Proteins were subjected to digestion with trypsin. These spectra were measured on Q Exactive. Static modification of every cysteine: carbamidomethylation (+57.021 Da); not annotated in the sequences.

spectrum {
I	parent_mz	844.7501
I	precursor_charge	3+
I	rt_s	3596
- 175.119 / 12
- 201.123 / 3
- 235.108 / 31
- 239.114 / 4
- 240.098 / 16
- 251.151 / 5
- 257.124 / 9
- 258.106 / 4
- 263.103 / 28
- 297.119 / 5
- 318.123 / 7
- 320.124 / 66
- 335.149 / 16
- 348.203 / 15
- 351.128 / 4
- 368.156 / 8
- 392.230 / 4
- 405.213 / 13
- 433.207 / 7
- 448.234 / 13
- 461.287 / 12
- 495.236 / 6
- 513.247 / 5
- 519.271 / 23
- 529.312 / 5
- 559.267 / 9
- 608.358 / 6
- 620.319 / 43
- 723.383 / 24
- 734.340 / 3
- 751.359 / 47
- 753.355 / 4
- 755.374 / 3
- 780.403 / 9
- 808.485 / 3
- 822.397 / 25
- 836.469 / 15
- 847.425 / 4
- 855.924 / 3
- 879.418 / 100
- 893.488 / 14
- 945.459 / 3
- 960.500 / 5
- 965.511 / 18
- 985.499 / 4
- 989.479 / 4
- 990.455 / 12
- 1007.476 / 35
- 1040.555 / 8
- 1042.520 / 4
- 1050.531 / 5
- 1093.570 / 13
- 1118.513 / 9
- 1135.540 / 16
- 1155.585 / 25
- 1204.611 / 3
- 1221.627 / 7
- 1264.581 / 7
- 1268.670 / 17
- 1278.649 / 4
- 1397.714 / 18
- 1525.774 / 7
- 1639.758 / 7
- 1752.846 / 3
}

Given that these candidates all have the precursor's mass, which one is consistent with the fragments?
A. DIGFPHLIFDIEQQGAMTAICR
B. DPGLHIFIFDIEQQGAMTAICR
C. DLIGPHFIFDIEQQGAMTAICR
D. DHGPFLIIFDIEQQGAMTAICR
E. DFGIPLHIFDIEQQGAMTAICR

The answer is E. Per candidate, the matched b and y ions number 23 for A, 21 for B, 21 for C, 21 for D and 26 for E.

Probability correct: 99%
What each peak is:
- y1, 175.119
- y2, 335.149
- y3, 448.234
- y4, 519.271
- y5, 620.319
- y6, 751.359
- y7, 822.397
- y8, 879.418
- y9, 1007.476
- y10, 1135.540
- y11, 1264.581
- y14, 1639.758
- y15, 1752.846
- y16++, 945.459
- y18++, 1050.531
- b2, 263.103
- b3, 320.124
- b4, 433.207
- b7, 780.403
- b8, 893.488
- b9, 1040.555
- b10, 1155.585
- b11, 1268.670
- b12, 1397.714
- b13, 1525.774
- b15++, 855.924
- y2-NH3, 318.123
- y6-NH3, 734.340
- y9-NH3, 990.455
- y9-H2O++, 495.236
- y10-NH3, 1118.513
- y10-H2O++, 559.267
- a2, 235.108
- a4, 405.213
- LH internal, 251.151
- QQ internal, 257.124
- PLH internal, 348.203
- IPLH internal, 461.287
- HIFD internal, 513.247
- PLHIF internal, 608.358
- PLHIFD internal, 723.383